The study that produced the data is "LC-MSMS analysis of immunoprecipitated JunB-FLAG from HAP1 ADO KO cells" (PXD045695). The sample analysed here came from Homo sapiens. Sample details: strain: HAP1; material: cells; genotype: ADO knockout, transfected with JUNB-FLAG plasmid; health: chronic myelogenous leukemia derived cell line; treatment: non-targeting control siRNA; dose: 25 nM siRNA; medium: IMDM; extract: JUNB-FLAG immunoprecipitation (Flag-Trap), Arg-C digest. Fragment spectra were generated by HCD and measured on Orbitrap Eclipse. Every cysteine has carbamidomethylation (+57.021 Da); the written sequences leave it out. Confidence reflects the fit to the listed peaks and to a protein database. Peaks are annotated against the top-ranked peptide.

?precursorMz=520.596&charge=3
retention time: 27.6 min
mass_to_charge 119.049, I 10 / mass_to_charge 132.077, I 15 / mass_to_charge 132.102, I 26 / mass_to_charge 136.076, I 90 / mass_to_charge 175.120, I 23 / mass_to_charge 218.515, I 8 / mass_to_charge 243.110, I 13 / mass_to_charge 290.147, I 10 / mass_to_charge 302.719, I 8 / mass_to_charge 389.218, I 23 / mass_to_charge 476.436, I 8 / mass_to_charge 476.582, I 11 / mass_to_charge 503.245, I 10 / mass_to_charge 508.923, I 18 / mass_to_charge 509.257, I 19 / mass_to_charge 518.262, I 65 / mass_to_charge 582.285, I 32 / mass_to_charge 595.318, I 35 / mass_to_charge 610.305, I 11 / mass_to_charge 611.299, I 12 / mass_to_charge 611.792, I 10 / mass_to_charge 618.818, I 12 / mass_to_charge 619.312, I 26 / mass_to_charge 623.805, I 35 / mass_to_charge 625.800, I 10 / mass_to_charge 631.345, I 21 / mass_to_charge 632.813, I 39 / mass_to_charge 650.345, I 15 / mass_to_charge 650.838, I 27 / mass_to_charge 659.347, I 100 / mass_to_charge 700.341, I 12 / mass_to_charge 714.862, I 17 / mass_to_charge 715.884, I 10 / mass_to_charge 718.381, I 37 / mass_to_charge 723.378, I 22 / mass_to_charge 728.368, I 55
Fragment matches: 175.120 y(1); 243.110 b(2); 290.147 y(2); 389.218 y(3); 518.262 y(4); 595.318 y(10)++; 631.345 y(5); 650.345 y(11)-H2O++; 650.838 y(11)-NH3++; 659.347 y(11)++; 714.862 y(12)-NH3++; 718.381 y(6); 723.378 y(12)++
Proposed sequence: NQQSRDLSLEVDR 99%
Matched intensity: 46%; From protein: E3 ubiquitin-protein ligase UBR5 (UBR5, O95071); Precursor neutral mass: 1558.766 Da; Residues whose order the peaks leave open: S4-L7